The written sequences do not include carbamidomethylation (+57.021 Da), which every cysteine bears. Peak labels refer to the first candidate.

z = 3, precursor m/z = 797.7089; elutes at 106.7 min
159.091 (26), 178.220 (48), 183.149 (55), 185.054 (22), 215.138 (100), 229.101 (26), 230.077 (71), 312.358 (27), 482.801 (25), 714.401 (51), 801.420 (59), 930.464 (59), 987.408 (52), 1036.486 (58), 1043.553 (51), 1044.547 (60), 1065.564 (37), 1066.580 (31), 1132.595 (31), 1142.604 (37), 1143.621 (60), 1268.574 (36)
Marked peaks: {"714.401": "y6", "801.420": "y7 +S", "930.464": "y8 +E", "1043.553": "y9 +L", "1142.604": "y10 +V", "230.077": "b2 +DN"}
Sequence: DNPMFDTEEGIVLESPHYAVK
Posterior probability: 90%
Mods: none
Formula: C106H159N25O36S
Theoretical neutral mass: 2390.1100 Da
Precursor error: -2.2 ppm
Intensity explained: 32%

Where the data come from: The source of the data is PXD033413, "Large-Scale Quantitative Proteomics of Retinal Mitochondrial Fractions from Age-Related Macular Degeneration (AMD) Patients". Biological source: Homo sapiens. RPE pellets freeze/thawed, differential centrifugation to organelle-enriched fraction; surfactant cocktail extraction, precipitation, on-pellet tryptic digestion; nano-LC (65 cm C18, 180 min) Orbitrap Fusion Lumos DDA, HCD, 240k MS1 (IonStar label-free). Sample details: material: retinal pigment epithelium, organelle-enriched fraction; clinical group: early AMD (Minnesota Grading System stage 2). The digestion used trypsin. Instrument of acquisition: Orbitrap Fusion Lumos.